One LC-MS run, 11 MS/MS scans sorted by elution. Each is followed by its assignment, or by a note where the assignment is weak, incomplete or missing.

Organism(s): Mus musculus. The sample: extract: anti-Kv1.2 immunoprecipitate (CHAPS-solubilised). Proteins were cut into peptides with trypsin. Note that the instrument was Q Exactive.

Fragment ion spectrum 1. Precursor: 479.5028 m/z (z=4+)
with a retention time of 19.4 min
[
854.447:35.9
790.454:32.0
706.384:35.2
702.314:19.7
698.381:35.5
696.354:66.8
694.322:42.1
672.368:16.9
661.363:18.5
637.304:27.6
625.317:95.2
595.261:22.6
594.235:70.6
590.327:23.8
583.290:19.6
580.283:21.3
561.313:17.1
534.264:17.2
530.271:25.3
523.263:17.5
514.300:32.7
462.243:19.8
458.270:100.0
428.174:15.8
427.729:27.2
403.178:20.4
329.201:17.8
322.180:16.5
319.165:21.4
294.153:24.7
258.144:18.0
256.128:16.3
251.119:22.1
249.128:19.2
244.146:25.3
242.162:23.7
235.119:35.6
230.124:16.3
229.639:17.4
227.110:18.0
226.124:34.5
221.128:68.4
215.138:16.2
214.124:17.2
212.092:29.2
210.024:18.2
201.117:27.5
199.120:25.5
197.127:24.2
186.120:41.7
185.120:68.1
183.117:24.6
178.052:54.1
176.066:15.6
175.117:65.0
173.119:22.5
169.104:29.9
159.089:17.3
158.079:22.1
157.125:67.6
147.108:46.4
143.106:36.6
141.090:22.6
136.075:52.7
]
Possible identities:
1. HPE[Carbamidomethyl]LADKNVPNLHVM[Oxidation]K (very weak, 30%)
2. [Carbamidomethyl]-HPELADKNVPNLHVM[Oxidation]K (very weak, 5%)
Localization is not certain.
Observed mass: 1913.982 Da
Matched peaks under the best match:
| m/z | ion |
|---|---|
| 235.119 | b2 |
| 294.153 | b5-H2O²⁺ |
| 322.180 | y5²⁺ |
| 403.178 | b3-H2O |
| 427.729 | y7²⁺ |
| 530.271 | y4 |
| 534.264 | b4 |
| 702.314 | b6-H2O |
| 790.454 | y7-CH4SO |
| 854.447 | y7 |

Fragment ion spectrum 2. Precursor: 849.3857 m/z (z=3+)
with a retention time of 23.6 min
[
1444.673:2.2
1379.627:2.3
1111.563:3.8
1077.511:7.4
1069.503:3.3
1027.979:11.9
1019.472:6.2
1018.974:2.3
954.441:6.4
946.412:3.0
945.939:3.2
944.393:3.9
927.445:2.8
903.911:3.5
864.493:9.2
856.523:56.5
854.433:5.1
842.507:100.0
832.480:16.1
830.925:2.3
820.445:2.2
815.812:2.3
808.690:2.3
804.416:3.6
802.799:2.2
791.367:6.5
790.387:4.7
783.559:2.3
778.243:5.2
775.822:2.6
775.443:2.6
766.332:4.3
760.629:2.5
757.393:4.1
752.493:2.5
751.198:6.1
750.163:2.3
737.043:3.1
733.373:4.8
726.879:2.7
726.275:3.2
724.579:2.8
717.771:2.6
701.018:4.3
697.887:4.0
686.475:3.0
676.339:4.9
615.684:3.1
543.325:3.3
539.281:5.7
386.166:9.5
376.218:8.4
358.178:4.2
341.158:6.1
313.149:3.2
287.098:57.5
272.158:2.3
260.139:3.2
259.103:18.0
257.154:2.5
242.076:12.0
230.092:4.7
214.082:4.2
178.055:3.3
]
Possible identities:
1. RGDVFTC[Carbamidomethyl]SVM[Oxidation]HEALHNHYTQK (moderate, 70%)
Observed mass: 2545.135 Da
Matched peaks:
| m/z | ion |
|---|---|
| 376.218 | y3 |
| 539.281 | y4 |
| 676.339 | b6 |
| 790.387 | y6 |
| 927.445 | y7 |
| 1111.563 | y9 |

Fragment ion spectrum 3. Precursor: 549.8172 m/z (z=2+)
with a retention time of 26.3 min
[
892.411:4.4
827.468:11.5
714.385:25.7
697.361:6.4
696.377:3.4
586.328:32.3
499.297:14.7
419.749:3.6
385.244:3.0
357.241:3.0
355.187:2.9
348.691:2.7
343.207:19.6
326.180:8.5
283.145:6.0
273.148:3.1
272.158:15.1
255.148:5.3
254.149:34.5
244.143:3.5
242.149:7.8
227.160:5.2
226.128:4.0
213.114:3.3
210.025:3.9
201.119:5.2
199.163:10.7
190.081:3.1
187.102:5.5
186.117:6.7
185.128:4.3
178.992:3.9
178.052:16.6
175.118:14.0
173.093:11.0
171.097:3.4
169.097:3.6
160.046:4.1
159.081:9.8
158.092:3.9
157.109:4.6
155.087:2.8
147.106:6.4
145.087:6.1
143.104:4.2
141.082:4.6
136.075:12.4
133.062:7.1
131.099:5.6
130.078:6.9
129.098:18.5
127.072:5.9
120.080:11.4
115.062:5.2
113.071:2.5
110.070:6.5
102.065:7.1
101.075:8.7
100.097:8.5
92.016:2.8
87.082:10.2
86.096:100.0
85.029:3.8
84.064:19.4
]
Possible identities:
1. ALSLKPQE[Carbamidomethyl]R (very weak, 30%)
2. ALSLK[Carbamidomethyl]PQER (very weak, 10%)
Localization is not certain.
Observed mass: 1097.620 Da
Matched peaks under the best match:
| m/z | ion |
|---|---|
| 86.096 | imm. L/I |
| 157.109 | y1-H2O |
| 158.092 | y1-NH3 |
| 175.118 | y1 |
| 185.128 | b2 |
| 254.149 | b3-H2O |
| 272.158 | b3 |
| 348.691 | y5-H2O²⁺ |
| 385.244 | b4 |
| 696.377 | y5-H2O |
| 697.361 | y5-NH3 |
| 714.385 | y5 |
| 827.468 | y6 |

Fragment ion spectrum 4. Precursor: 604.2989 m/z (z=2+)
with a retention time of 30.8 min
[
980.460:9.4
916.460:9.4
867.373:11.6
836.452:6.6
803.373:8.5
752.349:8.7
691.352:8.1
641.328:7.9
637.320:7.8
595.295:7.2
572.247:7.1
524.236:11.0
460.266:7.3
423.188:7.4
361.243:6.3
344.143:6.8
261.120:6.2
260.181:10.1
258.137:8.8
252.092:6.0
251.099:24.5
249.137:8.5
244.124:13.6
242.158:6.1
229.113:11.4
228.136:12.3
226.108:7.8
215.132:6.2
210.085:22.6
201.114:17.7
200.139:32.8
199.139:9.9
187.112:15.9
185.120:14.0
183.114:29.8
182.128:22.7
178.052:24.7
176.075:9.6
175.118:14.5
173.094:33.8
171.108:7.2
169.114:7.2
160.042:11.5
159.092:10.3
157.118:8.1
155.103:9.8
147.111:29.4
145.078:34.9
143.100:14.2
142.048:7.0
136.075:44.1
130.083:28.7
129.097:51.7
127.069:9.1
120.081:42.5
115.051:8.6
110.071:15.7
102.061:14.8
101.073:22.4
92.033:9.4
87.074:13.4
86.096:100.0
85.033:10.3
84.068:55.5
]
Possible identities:
1. QVLDN[Deamidated]LTM[Oxidation]EK (strong, 90%)
Calculated mass: 1206.5802 Da
Explained intensity: 25%
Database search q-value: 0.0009
Taxon: Homo sapiens
Observed mass: 1206.583 Da
Matched peaks:
| m/z | ion |
|---|---|
| 86.096 | imm. L/I |
| 147.111 | y1 |
| 200.139 | a2 |
| 228.136 | b2 |
| 344.143 | internal LDN[Deamidated] |
| 423.188 | y3 |
| 524.236 | y4 |
| 595.295 | p-H2O²⁺ |
| 637.320 | y5 |
| 752.349 | y6 |
| 803.373 | y7-CH4SO |
| 867.373 | y7 |
| 916.460 | y8-CH4SO |
| 980.460 | y8 |

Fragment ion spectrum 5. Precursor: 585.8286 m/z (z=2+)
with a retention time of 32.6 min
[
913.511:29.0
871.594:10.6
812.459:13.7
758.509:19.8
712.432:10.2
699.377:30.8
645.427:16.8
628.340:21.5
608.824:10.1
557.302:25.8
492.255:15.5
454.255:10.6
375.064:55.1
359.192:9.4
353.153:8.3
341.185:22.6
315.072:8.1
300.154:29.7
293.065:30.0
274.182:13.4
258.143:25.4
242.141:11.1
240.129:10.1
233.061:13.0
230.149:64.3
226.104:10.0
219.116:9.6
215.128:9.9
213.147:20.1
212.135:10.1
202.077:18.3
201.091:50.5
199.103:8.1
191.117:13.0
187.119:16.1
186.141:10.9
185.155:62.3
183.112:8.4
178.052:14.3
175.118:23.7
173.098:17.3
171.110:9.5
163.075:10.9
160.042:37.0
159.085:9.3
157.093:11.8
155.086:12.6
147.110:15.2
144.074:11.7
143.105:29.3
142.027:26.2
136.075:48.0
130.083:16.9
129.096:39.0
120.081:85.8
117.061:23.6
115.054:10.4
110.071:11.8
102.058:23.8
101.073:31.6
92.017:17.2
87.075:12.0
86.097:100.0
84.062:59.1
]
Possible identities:
1. [Carbamidomethyl]-SLTLAAPGEVR (moderate, 65%)
Observed mass: 1169.643 Da
Matched peaks:
| m/z | ion |
|---|---|
| 86.097 | imm. L/I |
| 175.118 | y1 |
| 230.149 | a2 |
| 258.143 | b2 |
| 341.185 | b3-H2O |
| 359.192 | b3 |
| 557.302 | y5 |
| 628.340 | y6 |
| 699.377 | y7 |
| 812.459 | y8 |
| 913.511 | y9 |

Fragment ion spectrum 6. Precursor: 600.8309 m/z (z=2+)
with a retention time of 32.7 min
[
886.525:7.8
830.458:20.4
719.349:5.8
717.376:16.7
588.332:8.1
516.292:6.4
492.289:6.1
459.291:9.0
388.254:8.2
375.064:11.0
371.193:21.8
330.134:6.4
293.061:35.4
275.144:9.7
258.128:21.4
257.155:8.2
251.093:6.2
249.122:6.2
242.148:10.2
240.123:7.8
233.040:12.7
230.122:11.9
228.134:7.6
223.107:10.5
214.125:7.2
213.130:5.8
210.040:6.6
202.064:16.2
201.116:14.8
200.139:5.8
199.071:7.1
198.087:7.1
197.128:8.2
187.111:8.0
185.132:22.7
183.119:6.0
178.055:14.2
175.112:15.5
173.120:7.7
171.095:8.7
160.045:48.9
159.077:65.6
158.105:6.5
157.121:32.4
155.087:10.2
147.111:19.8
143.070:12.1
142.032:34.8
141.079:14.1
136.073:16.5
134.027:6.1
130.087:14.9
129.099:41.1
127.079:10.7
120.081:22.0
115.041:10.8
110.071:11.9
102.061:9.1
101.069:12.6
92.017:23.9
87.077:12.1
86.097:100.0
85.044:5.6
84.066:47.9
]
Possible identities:
1. [Carbamidomethyl]-LAELEEALQK (weak, 45%)
2. LAE[Carbamidomethyl]LEEALQK (very weak, 30%)
Localization is not certain.
Observed mass: 1199.647 Da
Matched peaks under the best match:
| m/z | ion |
|---|---|
| 86.097 | imm. L/I |
| 130.087 | y1-NH3 |
| 147.111 | y1 |
| 242.148 | b2 |
| 371.193 | b3 |
| 388.254 | y3 |
| 459.291 | y4 |
| 588.332 | y5 |
| 717.376 | y6 |
| 830.458 | y7 |

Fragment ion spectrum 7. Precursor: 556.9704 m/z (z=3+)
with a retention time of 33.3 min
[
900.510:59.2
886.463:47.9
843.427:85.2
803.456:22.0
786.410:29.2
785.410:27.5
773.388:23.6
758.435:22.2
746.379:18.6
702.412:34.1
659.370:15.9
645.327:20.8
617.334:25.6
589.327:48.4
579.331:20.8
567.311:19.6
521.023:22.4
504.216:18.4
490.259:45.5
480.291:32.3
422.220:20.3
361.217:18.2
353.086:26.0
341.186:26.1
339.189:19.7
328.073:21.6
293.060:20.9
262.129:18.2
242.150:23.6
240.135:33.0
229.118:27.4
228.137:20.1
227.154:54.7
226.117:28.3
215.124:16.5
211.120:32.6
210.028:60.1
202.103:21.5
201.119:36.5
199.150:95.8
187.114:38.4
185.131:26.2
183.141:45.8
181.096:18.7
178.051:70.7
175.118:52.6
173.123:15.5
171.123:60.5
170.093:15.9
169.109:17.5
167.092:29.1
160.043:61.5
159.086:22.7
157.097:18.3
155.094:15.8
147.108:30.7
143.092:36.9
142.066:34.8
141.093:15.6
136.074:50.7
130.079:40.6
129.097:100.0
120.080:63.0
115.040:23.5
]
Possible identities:
1. EKVEVQLPELYH[Carbamidomethyl]K (weak, 40%)
Observed mass: 1667.889 Da
Matched peaks:
| m/z | ion |
|---|---|
| 136.074 | imm. Y |
| 240.135 | b2-H2O |
| 341.186 | y2 |
| 422.220 | y6²⁺ |
| 567.311 | b5-H2O |
| 617.334 | y4 |
| 746.379 | y5 |
| 843.427 | y6 |

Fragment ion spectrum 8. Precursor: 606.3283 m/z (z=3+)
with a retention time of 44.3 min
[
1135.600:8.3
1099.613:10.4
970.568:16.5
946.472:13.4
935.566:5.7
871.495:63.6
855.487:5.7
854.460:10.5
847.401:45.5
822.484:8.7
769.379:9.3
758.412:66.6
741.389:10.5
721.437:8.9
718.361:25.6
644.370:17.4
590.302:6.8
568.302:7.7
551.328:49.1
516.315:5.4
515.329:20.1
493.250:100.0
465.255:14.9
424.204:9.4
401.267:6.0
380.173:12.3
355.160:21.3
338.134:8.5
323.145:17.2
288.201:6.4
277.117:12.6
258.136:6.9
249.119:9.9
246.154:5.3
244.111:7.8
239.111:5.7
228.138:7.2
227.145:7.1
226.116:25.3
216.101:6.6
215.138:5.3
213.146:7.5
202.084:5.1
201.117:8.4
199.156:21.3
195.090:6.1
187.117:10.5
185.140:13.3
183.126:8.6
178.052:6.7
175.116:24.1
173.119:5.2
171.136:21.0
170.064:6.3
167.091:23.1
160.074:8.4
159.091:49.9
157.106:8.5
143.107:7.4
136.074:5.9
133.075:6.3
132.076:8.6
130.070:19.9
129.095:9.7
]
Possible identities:
1. [Carbamidomethyl]-HQGLPQEVLNENLLR (weak, 45%)
2. H[Carbamidomethyl]QGLPQEVLNENLLR (weak, 40%)
Localization is not certain.
Taxon: Bos taurus
Observed mass: 1815.963 Da
Matched peaks under the best match:
| m/z | ion |
|---|---|
| 167.091 | a1 |
| 175.116 | y1 |
| 195.090 | b1 |
| 226.116 | internal PQ |
| 288.201 | y2 |
| 323.145 | b2 |
| 355.160 | internal PQE |
| 424.204 | b7²⁺ |
| 465.255 | a4 |
| 493.250 | b4 |
| 515.329 | y4 |
| 590.302 | b5 |
| 644.370 | y5 |
| 718.361 | b6 |
| 741.389 | y6-NH3 |
| 758.412 | y6 |
| 847.401 | b7 |
| 871.495 | y7 |
| 946.472 | b8 |
| 970.568 | y8 |
| 1099.613 | y9 |

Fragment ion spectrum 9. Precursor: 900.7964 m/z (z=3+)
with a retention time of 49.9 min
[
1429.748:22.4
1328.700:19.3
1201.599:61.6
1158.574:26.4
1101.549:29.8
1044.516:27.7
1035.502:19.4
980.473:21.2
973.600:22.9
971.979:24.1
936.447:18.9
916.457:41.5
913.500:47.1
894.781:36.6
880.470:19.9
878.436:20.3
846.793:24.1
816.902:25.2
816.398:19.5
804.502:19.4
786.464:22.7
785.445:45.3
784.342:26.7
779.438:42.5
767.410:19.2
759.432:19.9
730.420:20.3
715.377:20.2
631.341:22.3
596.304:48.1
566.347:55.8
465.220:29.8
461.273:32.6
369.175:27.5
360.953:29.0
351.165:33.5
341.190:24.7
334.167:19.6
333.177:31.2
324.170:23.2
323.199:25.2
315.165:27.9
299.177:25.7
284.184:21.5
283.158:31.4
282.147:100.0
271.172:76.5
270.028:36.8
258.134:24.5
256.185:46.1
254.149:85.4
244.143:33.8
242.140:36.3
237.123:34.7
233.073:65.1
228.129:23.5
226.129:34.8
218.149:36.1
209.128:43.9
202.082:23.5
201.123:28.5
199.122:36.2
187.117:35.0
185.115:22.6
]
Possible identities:
1. [Carbamidomethyl]-QISNLQQSISDAEQRGENALKDAK (weak, 50%)
Observed mass: 2699.367 Da
Matched peaks:
| m/z | ion |
|---|---|
| 201.123 | y2-NH3 |
| 218.149 | y2 |
| 271.172 | a2 |
| 282.147 | b2-NH3 |
| 299.177 | b2 |
| 315.165 | y3-H2O |
| 323.199 | y6²⁺ |
| 333.177 | y3 |
| 369.175 | b3-NH3 |
| 461.273 | y4 |
| 596.304 | b5-NH3 |
| 715.377 | y13²⁺ |
| 759.432 | y7 |
| 816.398 | y15²⁺ |
| 816.902 | y15²⁺ iso1 |
| 878.436 | b15²⁺ |
| 894.781 | p-H2O³⁺ |
| 916.457 | y17²⁺ |
| 971.979 | y18-NH3²⁺ |
| 980.473 | y18²⁺ |
| 1035.502 | y19-H2O²⁺ |
| 1044.516 | y19²⁺ |
| 1201.599 | y22²⁺ |
| 1429.748 | y13 |

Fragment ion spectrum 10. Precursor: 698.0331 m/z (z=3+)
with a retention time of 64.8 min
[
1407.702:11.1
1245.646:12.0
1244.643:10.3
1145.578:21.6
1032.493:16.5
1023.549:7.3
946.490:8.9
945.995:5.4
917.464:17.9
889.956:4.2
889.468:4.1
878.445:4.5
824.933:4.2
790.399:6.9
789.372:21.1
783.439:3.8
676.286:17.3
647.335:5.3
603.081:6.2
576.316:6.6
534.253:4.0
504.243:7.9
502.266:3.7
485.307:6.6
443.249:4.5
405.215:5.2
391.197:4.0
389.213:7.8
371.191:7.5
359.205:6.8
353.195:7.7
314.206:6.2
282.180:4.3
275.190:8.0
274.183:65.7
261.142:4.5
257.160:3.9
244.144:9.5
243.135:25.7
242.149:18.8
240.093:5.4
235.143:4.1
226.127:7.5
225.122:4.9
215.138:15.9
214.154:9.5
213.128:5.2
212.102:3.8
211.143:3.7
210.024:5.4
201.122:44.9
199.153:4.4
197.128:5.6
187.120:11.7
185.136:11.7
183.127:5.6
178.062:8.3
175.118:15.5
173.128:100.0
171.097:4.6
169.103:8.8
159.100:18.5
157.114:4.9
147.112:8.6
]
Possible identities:
1. TVLELQYVLDKLGDDDVR via the M+1 peak (moderate, 80%)
2. TVLELQ[Deamidated]YVLDKLGDDDVR (very weak, 5%)
Deamidation and a 13C precursor both add about 1 Da.
Taxon: Mus musculus
Observed mass: 2091.077 Da (M+1 peak)
Matched peaks under the best match:
| m/z | ion |
|---|---|
| 173.128 | a2 |
| 175.118 | y1 |
| 201.122 | b2 |
| 214.154 | internal LQ-CO |
| 215.138 | internal LE-CO |
| 225.122 | internal LE-H2O |
| 242.149 | internal LQ |
| 243.135 | internal LE |
| 257.160 | y2-NH3 |
| 274.183 | y2 |
| 314.206 | b3 |
| 371.191 | internal ELQ |
| 389.213 | y3 |
| 391.197 | internal QYV |
| 405.215 | internal LQY |
| 443.249 | b4 |
| 504.243 | y4 |
| 534.253 | internal ELQY |
| 676.286 | y6 |
| 789.372 | y7 |
| 824.933 | y14²⁺ |
| 917.464 | y8 |
| 945.995 | y16²⁺ |
| 946.490 | y16²⁺ iso1 |
| 1032.493 | y9 |
| 1145.578 | y10 |
| 1244.643 | y11 |
| 1245.646 | y11 iso1 |
| 1407.702 | y12 |

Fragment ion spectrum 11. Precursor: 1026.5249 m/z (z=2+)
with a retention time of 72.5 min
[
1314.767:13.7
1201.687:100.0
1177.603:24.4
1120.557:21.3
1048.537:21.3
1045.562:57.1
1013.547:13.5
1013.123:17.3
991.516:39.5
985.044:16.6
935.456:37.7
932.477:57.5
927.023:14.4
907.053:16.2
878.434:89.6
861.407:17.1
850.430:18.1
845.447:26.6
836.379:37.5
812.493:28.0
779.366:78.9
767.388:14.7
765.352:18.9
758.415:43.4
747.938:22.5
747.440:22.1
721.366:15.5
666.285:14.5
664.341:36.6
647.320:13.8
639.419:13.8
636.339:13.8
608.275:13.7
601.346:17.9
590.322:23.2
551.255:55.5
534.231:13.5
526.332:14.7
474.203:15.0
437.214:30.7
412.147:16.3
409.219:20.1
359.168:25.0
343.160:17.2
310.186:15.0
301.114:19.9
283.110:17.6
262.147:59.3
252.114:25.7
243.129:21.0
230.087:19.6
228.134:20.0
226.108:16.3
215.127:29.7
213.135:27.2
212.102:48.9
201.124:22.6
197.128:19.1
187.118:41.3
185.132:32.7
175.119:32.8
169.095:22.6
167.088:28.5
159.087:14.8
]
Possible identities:
1. ISIAEGIERGIVDSITGQR with a calcium ion in place of two protons (+37.947 Da); the site is not settled (very weak, 35%)
Observed mass: 2051.035 Da
Matched peaks:
| m/z | ion |
|---|---|
| 175.119 | y1 |
| 201.124 | b2 |
| 534.231 | b5-H2O |
| 601.346 | y11²⁺ |
| 861.407 | y16-NH3²⁺ |
| 1045.562 | y10 |
| 1177.603 | b11 |
| 1201.687 | y11 |